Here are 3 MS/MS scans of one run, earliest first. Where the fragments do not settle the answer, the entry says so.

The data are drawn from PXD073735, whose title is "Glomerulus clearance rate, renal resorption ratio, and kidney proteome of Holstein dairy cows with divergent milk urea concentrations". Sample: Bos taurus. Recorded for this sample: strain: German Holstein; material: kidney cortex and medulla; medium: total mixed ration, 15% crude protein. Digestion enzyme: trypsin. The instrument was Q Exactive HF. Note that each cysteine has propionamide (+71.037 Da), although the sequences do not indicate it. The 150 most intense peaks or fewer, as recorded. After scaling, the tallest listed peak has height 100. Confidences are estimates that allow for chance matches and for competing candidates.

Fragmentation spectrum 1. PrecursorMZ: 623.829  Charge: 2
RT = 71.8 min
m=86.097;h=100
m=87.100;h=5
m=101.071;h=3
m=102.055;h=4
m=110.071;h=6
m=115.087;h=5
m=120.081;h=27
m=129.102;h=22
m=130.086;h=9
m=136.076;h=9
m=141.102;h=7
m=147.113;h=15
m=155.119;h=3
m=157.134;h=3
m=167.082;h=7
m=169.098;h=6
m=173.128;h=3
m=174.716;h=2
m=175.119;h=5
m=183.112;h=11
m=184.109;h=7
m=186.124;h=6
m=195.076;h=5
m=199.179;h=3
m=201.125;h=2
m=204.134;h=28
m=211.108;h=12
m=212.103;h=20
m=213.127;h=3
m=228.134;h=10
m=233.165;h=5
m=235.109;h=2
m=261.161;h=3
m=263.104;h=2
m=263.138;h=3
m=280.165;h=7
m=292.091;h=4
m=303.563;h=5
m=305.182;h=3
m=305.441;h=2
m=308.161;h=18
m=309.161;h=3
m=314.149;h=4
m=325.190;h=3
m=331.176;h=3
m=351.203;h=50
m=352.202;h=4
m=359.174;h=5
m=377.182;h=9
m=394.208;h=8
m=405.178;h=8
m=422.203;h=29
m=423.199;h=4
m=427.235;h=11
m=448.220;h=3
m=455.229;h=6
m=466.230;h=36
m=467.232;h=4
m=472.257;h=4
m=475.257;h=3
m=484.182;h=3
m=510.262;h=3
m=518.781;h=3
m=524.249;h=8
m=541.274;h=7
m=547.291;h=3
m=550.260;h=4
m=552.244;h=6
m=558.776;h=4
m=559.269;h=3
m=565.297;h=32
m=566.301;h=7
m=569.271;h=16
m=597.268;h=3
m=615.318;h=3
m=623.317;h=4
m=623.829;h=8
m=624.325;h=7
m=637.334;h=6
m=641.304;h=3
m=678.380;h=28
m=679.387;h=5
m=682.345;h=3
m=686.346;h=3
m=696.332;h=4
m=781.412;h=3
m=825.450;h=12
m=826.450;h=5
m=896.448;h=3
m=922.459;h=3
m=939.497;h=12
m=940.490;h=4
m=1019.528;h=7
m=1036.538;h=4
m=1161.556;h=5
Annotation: 86.097 -> Imm-L/I, 87.100 -> Imm-L/I isotope, 120.081 -> Imm-F, 129.102 -> y1-H2O, 130.086 -> y1-NH3, 147.113 -> y1, 167.082 -> internal-N(-nh3)P-CO, 183.112 -> a2, 184.109 -> internal-PN-CO, 186.124 -> y2-H2O, 195.076 -> internal-N(-nh3)P, 204.134 -> y2, 211.108 -> b2, 212.103 -> internal-PN, 233.165 -> internal-FL-CO, 235.109 -> internal-DF-CO, 261.161 -> internal-FL, 263.104 -> internal-DF, 280.165 -> a3, 308.161 -> b3, 309.161 -> b3 isotope, 331.176 -> y6-NH3++, 351.203 -> y3, 359.174 -> internal-PNF, 394.208 -> a4, 405.178 -> b4-NH3, 422.203 -> b4, 448.220 -> y4-H2O, 466.230 -> y4, 467.232 -> y4 isotope, 472.257 -> internal-PNFL, 475.257 -> internal-FLVD, 510.262 -> y9-NH3++, 518.781 -> y9++, 541.274 -> a5, 547.291 -> y5-H2O, 552.244 -> b5-NH3, 558.776 -> y10-NH3++, 565.297 -> y5, 566.301 -> y5 isotope, 569.271 -> b5, 615.318 -> p-NH3++, 623.829 -> p++, 624.325 -> p++ isotope, 678.380 -> y6, 679.387 -> y6 isotope, 686.346 -> internal-PNFLVD, 825.450 -> y7, 826.450 -> y7 isotope, 896.448 -> b8, 922.459 -> y8-NH3, 939.497 -> y8, 1019.528 -> y9-NH3, 1036.538 -> y9
Candidate: LN(-nh3)PNFLVDFGK
Estimated confidence: tentative
Runners-up: LNPN(-nh3)FLVDFGK [doubtful]
These differ only in where the modification sits.
Measured neutral mass: 1245.643 Da

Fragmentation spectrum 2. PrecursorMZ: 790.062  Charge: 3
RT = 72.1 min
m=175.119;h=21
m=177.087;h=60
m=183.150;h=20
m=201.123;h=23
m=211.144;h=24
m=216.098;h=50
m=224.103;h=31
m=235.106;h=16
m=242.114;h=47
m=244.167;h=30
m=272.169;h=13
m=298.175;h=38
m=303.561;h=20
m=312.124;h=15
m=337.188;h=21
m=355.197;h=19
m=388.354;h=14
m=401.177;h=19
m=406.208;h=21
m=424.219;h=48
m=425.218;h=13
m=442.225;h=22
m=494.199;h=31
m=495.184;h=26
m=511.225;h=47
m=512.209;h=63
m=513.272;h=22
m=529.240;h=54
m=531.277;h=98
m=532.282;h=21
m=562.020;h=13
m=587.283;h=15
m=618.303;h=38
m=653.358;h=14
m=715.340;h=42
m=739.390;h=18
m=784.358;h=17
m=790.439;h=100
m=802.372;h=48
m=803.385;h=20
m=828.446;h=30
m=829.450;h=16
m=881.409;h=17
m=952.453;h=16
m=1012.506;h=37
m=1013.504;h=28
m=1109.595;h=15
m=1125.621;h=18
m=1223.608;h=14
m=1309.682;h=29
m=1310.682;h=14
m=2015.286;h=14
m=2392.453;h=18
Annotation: 177.087 -> y2, 183.150 -> internal-PL-CO, 201.123 -> internal-LS, 211.144 -> internal-PL, 216.098 -> b2, 224.103 -> internal-SPG-H2O, 235.106 -> internal-AY, 242.114 -> internal-SPG, 298.175 -> internal-SPL, 312.124 -> b3-H2O, 355.197 -> internal-LSPG, 401.177 -> b4, 424.219 -> internal-PPGTA, 425.218 -> internal-PPGTA isotope, 511.225 -> b6-H2O, 512.209 -> b6-NH3, 513.272 -> y6-H2O, 529.240 -> b6, 531.277 -> y6, 532.282 -> y6 isotope, 587.283 -> internal-PPGTAY, 618.303 -> y7, 828.446 -> y9, 829.450 -> y9 isotope, 881.409 -> b10, 952.453 -> b11, 1125.621 -> y12
Candidate: NTNAGAPPGTAYQSPLPLSPGSLSA
Estimated confidence: fairly confident
Measured neutral mass: 2367.164 Da

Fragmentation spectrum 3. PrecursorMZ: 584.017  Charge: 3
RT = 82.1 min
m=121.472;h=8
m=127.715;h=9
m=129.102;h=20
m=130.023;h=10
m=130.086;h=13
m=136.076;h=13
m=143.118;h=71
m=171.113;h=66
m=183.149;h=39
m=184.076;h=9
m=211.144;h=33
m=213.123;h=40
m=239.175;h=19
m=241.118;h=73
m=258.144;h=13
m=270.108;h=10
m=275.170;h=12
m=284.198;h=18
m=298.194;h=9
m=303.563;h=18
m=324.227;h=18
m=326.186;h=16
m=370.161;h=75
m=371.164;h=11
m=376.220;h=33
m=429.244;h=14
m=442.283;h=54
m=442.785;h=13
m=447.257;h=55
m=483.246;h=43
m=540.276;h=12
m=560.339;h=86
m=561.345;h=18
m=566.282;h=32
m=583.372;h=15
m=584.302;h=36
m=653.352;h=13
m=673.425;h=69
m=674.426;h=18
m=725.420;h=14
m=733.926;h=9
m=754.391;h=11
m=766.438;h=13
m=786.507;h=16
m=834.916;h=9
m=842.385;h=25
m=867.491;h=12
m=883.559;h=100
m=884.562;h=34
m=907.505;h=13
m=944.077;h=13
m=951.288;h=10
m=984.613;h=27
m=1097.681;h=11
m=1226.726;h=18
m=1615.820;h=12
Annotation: 129.102 -> y1-H2O, 130.086 -> y1-NH3, 143.118 -> a2, 171.113 -> b2, 183.149 -> internal-LP-CO, 211.144 -> internal-LP, 213.123 -> internal-PE(me)-CO, 241.118 -> internal-PE(me), 258.144 -> y2-NH3, 275.170 -> y2, 284.198 -> b3, 324.227 -> internal-LLP, 370.161 -> internal-PE(me)E, 371.164 -> internal-PE(me)E isotope, 376.220 -> y3, 429.244 -> y4-H2O, 442.283 -> y8++, 442.785 -> y8++ isotope, 447.257 -> y4, 483.246 -> internal-LPE(me)E, 560.339 -> y5, 561.345 -> y5 isotope, 653.352 -> b6, 673.425 -> y6, 674.426 -> y6 isotope, 725.420 -> y13-NH3++, 733.926 -> y13++, 766.438 -> b7, 786.507 -> y7, 867.491 -> b8, 883.559 -> y8, 884.562 -> y8 isotope, 984.613 -> y9, 1097.681 -> y10, 1226.726 -> y11
Candidate: GLLPE(me)ELTPLILATQK
Estimated confidence: tentative
Runners-up: GLLPEE(me)LTPLILATQK [tentative]
These differ only in where the modification sits.
Measured neutral mass: 1749.029 Da